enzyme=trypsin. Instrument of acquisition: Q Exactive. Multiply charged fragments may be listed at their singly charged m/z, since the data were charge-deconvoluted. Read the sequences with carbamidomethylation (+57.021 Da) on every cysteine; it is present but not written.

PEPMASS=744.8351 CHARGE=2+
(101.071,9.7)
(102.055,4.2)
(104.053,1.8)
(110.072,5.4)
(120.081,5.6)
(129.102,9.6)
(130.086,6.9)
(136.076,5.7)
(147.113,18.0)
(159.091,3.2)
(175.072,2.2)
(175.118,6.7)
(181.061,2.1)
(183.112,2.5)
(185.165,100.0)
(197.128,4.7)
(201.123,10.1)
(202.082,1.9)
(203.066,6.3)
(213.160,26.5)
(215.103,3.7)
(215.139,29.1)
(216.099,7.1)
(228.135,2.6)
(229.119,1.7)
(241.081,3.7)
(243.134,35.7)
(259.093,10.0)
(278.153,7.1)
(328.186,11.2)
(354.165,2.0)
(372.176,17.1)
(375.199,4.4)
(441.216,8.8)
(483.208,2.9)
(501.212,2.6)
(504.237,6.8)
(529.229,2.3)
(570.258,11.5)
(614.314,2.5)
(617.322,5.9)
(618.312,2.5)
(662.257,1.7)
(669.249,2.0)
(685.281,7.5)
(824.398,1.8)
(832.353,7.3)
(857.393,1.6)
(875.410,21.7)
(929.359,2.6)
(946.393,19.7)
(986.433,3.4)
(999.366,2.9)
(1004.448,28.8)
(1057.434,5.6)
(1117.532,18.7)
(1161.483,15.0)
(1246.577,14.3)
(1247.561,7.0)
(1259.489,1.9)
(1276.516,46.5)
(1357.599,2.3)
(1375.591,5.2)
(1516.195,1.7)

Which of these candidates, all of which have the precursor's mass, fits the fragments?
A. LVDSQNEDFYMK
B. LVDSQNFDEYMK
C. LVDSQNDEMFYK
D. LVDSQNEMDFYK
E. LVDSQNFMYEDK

Answer: B
b and y ions with a match: 10 for A, 12 for B, 8 for C, 8 for D and 9 for E.

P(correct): 99%
Explained peaks:
imm(Q)	101.071
imm(E)	102.055
imm(M)	104.053
imm(F)	120.081
y_1-H2O	129.102
y_1-NH3	130.086
imm(Y)	136.076
y_1	147.113
DS-CO internal	175.072
a_2	185.165
DS internal	203.066
b_2	213.160
VD internal	215.103
SQ internal	216.099
y_2	278.153
b_3	328.186
y_3	441.216
y_4	570.258
y_5	685.281
y_6	832.353
y_7	946.393
y_8-NH3	1057.434
y_9	1161.483
y_10-NH3	1259.489
y_10	1276.516
y_11	1375.591